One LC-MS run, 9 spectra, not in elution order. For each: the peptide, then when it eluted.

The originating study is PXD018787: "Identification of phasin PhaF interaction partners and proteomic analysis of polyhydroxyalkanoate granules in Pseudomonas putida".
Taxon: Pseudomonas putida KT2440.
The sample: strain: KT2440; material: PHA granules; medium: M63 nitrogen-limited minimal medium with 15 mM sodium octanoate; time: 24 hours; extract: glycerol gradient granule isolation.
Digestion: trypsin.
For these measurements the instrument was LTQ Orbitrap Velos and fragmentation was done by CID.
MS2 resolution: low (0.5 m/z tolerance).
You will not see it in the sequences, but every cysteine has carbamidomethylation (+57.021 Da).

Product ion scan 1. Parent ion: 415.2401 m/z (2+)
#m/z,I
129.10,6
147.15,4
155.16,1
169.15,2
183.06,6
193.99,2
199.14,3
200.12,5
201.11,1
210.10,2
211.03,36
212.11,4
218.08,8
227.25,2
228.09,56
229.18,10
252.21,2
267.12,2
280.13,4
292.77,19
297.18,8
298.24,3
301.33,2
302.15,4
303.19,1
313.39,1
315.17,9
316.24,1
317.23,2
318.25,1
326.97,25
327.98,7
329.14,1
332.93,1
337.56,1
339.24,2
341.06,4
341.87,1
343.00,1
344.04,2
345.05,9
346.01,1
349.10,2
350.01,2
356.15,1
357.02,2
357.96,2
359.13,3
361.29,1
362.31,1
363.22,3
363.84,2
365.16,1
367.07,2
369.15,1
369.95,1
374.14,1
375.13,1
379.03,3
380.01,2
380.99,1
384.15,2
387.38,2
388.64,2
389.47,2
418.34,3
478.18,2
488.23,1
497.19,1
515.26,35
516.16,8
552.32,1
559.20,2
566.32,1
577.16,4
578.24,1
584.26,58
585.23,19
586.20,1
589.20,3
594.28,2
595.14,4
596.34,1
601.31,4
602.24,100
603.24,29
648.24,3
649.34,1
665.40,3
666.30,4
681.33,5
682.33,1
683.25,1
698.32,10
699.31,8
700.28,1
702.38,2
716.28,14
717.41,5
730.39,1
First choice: LNSPTVAK (99%)
Peak annotations: 129.10 y(1)-H2O; 147.15 y(1); 211.03 b(2)-NH3; 218.08 y(2); 228.09 b(2); 292.77 y(6)-H2O++; 297.18 b(3)-H2O; 315.17 b(3); 317.23 y(3); 384.15 a(4); 515.26 y(5); 516.16 y(5) 13C; 584.26 a(6) or y(6)-H2O; 594.28 b(6)-H2O; 602.24 y(6); 603.24 y(6) 13C; 665.40 b(7)-H2O; 666.30 b(7)-NH3; 698.32 y(7)-H2O; 716.28 y(7); 717.41 y(7) 13C
RT (min): 24.5

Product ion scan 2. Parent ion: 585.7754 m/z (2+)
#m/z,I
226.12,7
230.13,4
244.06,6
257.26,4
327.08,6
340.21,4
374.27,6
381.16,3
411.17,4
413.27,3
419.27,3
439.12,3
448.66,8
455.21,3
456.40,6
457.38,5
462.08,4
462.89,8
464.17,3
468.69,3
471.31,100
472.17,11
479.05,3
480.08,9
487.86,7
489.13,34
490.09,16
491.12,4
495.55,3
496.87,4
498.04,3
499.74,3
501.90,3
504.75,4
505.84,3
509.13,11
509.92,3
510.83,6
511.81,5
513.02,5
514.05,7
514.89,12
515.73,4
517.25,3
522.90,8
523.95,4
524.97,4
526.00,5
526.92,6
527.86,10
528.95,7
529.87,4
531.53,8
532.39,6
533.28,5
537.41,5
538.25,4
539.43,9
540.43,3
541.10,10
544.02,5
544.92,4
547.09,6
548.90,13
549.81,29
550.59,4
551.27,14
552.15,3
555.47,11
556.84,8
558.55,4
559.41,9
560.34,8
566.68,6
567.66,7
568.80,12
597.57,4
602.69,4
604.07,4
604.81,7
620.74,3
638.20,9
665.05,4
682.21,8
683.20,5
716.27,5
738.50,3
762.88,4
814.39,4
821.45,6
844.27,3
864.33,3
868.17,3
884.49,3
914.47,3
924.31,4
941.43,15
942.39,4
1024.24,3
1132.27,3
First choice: NDPQNLDAQR (99%)
Peak annotations: 230.13 b(2); 327.08 b(3); 374.27 y(3); 455.21 b(4); 471.31 y(8)++; 489.13 y(4); 541.10 a(5); 551.27 b(5)-H2O; 682.21 b(6); 716.27 y(6); 844.27 y(7); 868.17 b(8); 941.43 y(8); 942.39 y(8) 13C
RT (min): 25.6

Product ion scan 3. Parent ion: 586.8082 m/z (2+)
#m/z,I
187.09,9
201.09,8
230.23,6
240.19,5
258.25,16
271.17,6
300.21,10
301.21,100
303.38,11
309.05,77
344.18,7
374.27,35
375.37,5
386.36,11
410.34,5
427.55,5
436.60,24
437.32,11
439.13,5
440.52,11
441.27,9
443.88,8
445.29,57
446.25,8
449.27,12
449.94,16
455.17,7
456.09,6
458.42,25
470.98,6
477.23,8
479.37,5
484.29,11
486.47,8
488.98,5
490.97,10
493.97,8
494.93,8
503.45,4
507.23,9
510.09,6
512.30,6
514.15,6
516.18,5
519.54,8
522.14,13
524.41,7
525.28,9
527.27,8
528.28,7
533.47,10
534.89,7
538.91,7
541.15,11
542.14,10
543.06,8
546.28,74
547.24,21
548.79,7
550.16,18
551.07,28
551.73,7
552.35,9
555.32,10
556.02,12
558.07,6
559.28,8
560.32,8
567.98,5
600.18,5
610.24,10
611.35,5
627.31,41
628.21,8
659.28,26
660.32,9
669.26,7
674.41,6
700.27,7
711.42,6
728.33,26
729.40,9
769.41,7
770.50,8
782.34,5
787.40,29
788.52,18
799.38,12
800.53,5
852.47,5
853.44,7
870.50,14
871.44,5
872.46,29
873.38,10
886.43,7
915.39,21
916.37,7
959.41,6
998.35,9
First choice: AWQQLTAAQR (99%)
Peak annotations: 230.23 a(2); 240.19 b(2)-H2O; 258.25 b(2); 303.38 y(2); 374.27 y(3); 375.37 y(3) 13C; 386.36 b(3); 445.29 y(4); 446.25 y(4) 13C; 458.42 y(8)++; 514.15 b(4); 546.28 y(5); 547.24 y(5) 13C; 610.24 b(5)-NH3; 611.35 b(5)-NH3 13C; 627.31 b(5); 628.21 b(5) 13C; 659.28 y(6); 660.32 y(6) 13C; 711.42 b(6)-NH3; 728.33 b(6); 729.40 b(6) 13C; 769.41 y(7)-H2O; 782.34 b(7)-NH3; 787.40 y(7); 788.52 y(7) 13C; 799.38 b(7); 800.53 b(7) 13C; 852.47 b(8)-H2O; 853.44 b(8)-NH3; 870.50 b(8); 871.44 b(8) 13C; 915.39 y(8); 916.37 y(8) 13C; 998.35 b(9)
RT (min): 39.5

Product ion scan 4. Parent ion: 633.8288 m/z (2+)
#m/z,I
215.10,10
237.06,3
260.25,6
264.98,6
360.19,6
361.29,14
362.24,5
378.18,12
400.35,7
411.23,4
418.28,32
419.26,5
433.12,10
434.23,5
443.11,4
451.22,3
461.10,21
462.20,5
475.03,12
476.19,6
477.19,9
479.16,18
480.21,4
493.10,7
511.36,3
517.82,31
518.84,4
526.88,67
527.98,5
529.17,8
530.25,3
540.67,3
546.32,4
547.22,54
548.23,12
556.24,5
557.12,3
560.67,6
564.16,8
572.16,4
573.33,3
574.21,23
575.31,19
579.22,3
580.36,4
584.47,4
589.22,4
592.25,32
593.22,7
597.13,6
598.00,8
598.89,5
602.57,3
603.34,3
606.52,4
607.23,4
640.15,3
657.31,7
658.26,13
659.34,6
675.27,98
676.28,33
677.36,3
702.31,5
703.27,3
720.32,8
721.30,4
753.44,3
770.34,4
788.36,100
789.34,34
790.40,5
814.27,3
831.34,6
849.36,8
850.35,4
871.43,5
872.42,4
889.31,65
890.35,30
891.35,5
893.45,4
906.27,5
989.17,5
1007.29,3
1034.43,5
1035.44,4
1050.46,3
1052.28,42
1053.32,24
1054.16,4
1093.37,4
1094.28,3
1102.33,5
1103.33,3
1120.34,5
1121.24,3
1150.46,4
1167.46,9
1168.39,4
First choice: VDYTLQEGTLK (99%)
Peak annotations: 215.10 b(2); 260.25 y(2); 360.19 b(3)-H2O; 361.29 y(3); 362.24 y(3) 13C; 378.18 b(3); 418.28 y(4); 419.26 y(4) 13C; 451.22 a(4); 461.10 b(4)-H2O; 462.20 b(4)-H2O 13C; 479.16 b(4); 480.21 b(4) 13C; 526.88 y(9)++; 547.22 y(5); 548.23 y(5) 13C; 574.21 b(5)-H2O; 592.25 b(5); 593.22 b(5) 13C; 657.31 y(6)-H2O; 658.26 y(6)-NH3; 659.34 y(6)-NH3 13C; 675.27 y(6); 676.28 y(6) 13C; 702.31 b(6)-H2O; 720.32 b(6); 721.30 b(6) 13C; 770.34 y(7)-H2O; 788.36 y(7); 789.34 y(7) 13C; 831.34 b(7)-H2O; 849.36 b(7); 850.35 b(7) 13C; 871.43 y(8)-H2O; 889.31 y(8); 890.35 y(8) 13C; 1167.46 y(10); 1168.39 y(10) 13C
RT (min): 43.9

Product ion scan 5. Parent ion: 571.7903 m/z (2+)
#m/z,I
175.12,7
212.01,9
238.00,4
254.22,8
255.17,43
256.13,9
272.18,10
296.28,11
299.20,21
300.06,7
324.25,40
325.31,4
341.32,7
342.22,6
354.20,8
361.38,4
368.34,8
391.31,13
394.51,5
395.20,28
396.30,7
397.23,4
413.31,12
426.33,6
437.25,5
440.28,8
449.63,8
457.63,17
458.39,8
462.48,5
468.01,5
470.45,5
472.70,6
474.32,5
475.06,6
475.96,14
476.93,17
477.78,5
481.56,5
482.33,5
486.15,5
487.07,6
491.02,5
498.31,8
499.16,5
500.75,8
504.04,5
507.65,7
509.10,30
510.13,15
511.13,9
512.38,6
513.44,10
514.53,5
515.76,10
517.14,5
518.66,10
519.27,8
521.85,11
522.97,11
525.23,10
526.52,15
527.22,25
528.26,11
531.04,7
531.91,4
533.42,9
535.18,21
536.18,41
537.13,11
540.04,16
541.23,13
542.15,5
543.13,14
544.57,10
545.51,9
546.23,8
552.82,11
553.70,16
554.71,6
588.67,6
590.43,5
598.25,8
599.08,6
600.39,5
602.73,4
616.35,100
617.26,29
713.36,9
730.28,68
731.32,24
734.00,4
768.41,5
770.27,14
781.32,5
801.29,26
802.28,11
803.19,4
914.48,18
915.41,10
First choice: EVLANPQSER (99%)
Peak annotations: 175.12 y(1); 324.25 b(3)-H2O; 391.31 y(3); 395.20 b(4)-H2O; 396.30 b(4)-H2O 13C; 413.31 b(4); 509.10 b(5)-H2O; 519.27 y(4); 527.22 b(5); 528.26 b(5) 13C; 598.25 y(5)-H2O; 616.35 y(5); 617.26 y(5) 13C; 730.28 y(6); 731.32 y(6) 13C; 801.29 y(7); 802.28 y(7) 13C; 914.48 y(8); 915.41 y(8) 13C
RT (min): 29.1

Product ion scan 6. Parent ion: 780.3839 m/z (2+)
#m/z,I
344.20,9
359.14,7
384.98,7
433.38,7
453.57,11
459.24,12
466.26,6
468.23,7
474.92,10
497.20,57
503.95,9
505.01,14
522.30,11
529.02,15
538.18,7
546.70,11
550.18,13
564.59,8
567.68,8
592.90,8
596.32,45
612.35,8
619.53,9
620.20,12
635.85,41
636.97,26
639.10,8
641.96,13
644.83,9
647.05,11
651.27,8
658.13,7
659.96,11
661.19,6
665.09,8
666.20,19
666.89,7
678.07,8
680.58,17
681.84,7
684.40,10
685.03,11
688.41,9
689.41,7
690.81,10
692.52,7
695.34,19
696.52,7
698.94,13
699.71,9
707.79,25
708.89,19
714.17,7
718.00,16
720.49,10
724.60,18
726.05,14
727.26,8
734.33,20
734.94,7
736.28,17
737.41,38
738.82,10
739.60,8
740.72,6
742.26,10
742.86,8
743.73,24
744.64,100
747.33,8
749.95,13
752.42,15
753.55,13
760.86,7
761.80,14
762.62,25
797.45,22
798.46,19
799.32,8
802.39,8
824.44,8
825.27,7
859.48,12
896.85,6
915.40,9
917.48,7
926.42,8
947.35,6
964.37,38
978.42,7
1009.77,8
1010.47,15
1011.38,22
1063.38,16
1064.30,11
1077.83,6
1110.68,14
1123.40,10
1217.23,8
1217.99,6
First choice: YSAEVDAEVVPQPR (99%)
Peak annotations: 497.20 y(4); 522.30 a(5); 550.18 b(5); 596.32 y(5); 665.09 b(6); 695.34 y(6); 696.52 y(6) 13C; 698.94 y(13)++; 736.28 b(7); 824.44 y(7); 964.37 b(9); 1010.47 y(9); 1063.38 b(10); 1064.30 b(10) 13C
RT (min): 43.9

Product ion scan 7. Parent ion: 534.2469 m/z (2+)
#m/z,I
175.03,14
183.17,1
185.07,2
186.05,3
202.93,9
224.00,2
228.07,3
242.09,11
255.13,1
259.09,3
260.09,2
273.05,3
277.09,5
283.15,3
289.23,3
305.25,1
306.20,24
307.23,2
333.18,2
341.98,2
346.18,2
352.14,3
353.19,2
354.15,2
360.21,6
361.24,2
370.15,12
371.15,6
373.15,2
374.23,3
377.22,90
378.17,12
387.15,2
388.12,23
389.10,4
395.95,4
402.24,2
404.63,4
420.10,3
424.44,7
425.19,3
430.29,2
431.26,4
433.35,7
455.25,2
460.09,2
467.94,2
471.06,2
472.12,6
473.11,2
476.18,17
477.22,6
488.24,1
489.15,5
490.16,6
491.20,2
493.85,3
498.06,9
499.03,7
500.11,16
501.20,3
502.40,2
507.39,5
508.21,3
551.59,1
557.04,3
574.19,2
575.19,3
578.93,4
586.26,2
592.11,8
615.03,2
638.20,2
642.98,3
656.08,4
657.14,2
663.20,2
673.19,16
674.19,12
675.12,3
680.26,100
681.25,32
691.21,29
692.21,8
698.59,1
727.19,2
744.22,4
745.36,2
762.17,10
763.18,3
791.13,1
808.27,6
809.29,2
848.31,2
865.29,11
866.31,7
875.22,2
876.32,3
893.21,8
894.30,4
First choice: DSGQFGVAMR (99%)
Peak annotations: 175.03 y(1) or a(2); 185.07 b(2)-H2O; 202.93 b(2); 242.09 b(3)-H2O; 306.20 y(2); 370.15 b(4)-H2O; 377.22 y(3); 378.17 y(3) 13C; 388.12 b(4); 389.10 b(4) 13C; 476.18 y(4); 477.22 y(4) 13C; 574.19 b(6)-H2O; 575.19 b(6)-NH3; 592.11 b(6); 673.19 b(7)-H2O; 680.26 y(6); 681.25 y(6) 13C; 691.21 b(7); 692.21 b(7) 13C; 744.22 b(8)-H2O; 762.17 b(8); 763.18 b(8) 13C; 808.27 y(7); 809.29 y(7) 13C; 865.29 y(8); 866.31 y(8) 13C; 875.22 b(9)-H2O; 876.32 b(9)-NH3; 893.21 b(9); 894.30 b(9) 13C
RT (min): 41.7

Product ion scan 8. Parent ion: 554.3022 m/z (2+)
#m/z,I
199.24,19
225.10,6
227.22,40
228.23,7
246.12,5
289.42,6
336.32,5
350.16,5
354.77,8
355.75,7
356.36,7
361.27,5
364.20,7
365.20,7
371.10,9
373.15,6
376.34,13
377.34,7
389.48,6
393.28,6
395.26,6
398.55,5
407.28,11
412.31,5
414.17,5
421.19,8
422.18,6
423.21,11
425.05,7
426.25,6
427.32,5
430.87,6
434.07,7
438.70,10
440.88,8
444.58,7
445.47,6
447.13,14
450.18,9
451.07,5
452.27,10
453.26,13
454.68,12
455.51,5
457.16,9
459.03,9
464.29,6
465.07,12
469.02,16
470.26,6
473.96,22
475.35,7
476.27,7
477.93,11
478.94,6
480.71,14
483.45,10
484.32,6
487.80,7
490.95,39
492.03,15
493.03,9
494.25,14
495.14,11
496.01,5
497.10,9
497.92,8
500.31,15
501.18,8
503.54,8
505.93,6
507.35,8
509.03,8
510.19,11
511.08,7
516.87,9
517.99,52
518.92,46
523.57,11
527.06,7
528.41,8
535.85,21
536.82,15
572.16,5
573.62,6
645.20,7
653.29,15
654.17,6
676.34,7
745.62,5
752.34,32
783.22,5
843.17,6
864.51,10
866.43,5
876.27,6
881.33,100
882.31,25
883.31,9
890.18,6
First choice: ILEVNYTAGK (95%)
Peak annotations: 199.24 a(2); 227.22 b(2); 376.34 y(4); 653.29 y(6); 654.17 y(6) 13C; 752.34 y(7); 881.33 y(8); 882.31 y(8) 13C
RT (min): 40.3

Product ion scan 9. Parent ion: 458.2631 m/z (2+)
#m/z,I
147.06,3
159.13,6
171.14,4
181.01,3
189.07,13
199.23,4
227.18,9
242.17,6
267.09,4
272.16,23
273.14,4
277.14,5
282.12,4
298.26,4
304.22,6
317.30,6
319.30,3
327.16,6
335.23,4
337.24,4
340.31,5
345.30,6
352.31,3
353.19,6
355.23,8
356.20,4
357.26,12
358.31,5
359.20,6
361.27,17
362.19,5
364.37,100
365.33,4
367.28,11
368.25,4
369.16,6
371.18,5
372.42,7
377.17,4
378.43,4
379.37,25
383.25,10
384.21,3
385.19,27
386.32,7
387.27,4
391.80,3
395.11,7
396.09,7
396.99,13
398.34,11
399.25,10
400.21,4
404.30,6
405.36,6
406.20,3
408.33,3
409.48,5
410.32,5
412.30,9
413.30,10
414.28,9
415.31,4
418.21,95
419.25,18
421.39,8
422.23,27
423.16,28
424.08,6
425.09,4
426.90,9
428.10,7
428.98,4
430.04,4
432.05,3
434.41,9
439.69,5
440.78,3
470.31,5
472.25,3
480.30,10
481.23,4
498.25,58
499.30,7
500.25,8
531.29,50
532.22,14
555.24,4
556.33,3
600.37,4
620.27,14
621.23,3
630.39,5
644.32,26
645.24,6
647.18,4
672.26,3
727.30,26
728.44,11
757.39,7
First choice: SALLLGGER (99%)
Peak annotations: 159.13 b(2); 272.16 b(3); 304.22 y(2); 357.26 a(4); 361.27 y(3); 362.19 y(3) 13C; 367.28 b(4)-H2O; 379.37 y(7)++; 385.19 b(4); 386.32 b(4) 13C; 418.21 y(4); 419.25 y(4) 13C; 480.30 b(5)-H2O; 481.23 b(5)-H2O 13C; 498.25 b(5); 499.30 b(5) 13C; 531.29 y(5); 532.22 y(5) 13C; 644.32 y(6); 645.24 y(6) 13C
RT (min): 41.0